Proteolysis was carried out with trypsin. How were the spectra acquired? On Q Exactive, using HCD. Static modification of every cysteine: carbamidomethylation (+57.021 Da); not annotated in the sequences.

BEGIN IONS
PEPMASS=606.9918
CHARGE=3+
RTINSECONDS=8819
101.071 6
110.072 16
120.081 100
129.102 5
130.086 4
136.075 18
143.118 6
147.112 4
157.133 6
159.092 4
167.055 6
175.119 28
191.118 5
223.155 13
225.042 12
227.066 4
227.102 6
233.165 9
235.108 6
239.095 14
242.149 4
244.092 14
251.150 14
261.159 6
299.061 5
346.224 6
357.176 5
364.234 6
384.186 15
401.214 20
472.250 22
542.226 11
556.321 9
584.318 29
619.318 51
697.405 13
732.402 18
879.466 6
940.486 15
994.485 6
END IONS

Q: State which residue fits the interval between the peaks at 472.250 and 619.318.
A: The gap is 147.068, which matches phenylalanine (F), residue mass 147.068.

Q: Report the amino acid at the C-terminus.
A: That is arginine (R).

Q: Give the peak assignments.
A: y1+ +R 175.119, y3+ +PE 401.214, y4+ +A 472.250, y5+ +F 619.318, y6+ +L 732.402, y7+ +F 879.466, b2+ +HI 251.150, b3+ +I 364.234, b5+ +GY 584.318, b6+ +L 697.405, b8+ +QD 940.486, y3-NH3+ 384.186, b3-H2O+ 346.224, a2+ 223.155, a5+ 556.321, internal-PE 227.102, internal-FL-CO 233.165, internal-LQ 242.149, internal-QD 244.092, internal-FL 261.159, internal-LQD 357.176, Q immonium 101.071, H immonium 110.072, F immonium 120.081, Y immonium 136.075

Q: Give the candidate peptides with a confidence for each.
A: HIIGYLQDFLFAPER - 99%

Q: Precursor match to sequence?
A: theoretical_mz=606.9894; error=+3.9 ppm.